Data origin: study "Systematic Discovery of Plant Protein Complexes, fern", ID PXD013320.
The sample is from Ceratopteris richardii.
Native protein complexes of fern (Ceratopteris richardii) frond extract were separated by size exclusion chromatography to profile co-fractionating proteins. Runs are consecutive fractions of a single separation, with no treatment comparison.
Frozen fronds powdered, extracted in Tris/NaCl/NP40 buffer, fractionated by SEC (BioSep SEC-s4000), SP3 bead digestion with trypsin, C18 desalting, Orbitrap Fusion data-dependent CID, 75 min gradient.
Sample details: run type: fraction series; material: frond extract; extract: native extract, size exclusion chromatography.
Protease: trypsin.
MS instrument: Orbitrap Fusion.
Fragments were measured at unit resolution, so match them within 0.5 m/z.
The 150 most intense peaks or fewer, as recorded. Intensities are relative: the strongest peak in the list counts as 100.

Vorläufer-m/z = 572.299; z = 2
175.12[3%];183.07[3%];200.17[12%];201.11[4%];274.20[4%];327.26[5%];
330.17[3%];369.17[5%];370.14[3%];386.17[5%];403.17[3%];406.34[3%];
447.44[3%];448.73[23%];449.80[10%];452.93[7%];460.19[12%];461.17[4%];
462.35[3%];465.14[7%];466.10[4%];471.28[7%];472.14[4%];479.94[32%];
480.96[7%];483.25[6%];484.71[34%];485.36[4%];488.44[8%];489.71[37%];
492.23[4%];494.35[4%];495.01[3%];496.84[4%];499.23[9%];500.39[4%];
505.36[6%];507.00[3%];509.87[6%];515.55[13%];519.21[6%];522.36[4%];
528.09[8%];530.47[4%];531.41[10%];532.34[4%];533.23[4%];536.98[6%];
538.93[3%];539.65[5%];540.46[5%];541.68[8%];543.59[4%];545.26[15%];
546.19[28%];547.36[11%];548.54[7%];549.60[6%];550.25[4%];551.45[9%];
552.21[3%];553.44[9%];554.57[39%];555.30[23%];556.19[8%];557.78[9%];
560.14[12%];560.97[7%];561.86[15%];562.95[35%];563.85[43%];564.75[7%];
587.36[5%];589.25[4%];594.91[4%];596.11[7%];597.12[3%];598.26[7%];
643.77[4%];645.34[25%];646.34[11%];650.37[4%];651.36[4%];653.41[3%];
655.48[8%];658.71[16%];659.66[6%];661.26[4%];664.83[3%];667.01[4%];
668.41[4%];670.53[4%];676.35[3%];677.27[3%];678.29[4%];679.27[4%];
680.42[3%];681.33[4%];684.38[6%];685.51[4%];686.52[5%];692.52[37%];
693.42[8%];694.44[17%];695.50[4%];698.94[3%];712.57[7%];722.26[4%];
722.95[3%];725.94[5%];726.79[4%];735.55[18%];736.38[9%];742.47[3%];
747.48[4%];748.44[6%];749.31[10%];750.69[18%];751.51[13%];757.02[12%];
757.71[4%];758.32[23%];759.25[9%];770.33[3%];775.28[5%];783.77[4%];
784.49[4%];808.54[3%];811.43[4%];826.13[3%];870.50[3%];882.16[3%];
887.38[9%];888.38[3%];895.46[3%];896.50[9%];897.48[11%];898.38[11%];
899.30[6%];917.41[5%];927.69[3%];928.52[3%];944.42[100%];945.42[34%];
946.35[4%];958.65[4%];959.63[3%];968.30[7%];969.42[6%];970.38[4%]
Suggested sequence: AQGEINAWVR, 99%
Theoretical neutral mass: 1142.5833 Da; Share of listed intensity explained: 24%; Protein's organism: Ceratopteris richardii; Order taken from the database: A1-Q2
Fragment assignments: 175.12 = y1, 183.07 = b2-17, 200.17 = b2, 274.20 = y2, 369.17 = b4-17, 386.17 = b4, 460.19 = y3, 461.17 = y3+i, 499.23 = b5, 531.41 = y4, 532.34 = y4+i, 562.95 = precursor-18(2+), 645.34 = y5, 646.34 = y5+i, 758.32 = y6, 759.25 = y6+i, 887.38 = y7, 888.38 = y7+i, 944.42 = y8, 945.42 = y8+i